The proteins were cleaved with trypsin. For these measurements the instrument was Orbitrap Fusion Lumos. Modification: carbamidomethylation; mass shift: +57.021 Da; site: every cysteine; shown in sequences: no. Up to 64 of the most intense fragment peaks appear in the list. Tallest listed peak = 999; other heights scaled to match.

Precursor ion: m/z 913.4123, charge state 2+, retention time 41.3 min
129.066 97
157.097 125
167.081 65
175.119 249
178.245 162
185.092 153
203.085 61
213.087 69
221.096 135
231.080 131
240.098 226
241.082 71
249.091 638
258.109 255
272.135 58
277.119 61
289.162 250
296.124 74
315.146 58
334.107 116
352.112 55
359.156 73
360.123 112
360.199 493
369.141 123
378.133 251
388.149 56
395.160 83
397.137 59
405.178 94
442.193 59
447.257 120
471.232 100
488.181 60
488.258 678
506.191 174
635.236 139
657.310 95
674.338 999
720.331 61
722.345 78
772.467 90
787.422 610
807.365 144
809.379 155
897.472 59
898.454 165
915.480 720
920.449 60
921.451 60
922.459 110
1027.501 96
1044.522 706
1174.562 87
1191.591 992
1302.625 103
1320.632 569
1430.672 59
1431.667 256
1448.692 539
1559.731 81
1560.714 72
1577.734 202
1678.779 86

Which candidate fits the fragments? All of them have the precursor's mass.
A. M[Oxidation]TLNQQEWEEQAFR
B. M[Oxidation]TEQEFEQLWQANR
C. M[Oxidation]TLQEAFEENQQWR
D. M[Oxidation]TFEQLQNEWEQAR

The peptide is M[Oxidation]TEQEFEQLWQANR (B). Looking at matched b and y ions, we get 4 for A, 17 for B, 4 for C and 5 for D.

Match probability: 99%
Fragment assignments:
674.338 y5
1191.591 y9
915.480 y7
1044.522 y8
488.258 y4
249.091 b2
787.422 y6
1320.632 y10
1448.692 y11
360.199 y3
1431.667 y11-NH3
258.109 internal-EQ
378.133 b3
289.162 y2
175.119 y1
240.098 internal-EQ-H2O
1577.734 y12
506.191 b4
898.454 y7-NH3
185.092 b2-CH4SO
635.236 b5
221.096 a2
231.080 b2-H2O
360.123 b3-H2O
1302.625 y10-H2O
471.232 y4-NH3
1027.501 y8-NH3
657.310 y5-NH3
405.178 internal-QEF
1174.562 y9-NH3
1678.779 y13
1559.731 y12-H2O
359.156 internal-TEQ
1560.714 y12-NH3
277.119 internal-EF
488.181 b4-H2O
442.193 b4-CH4SO
1430.672 y11-H2O
315.146 internal-WQ
272.135 y2-NH3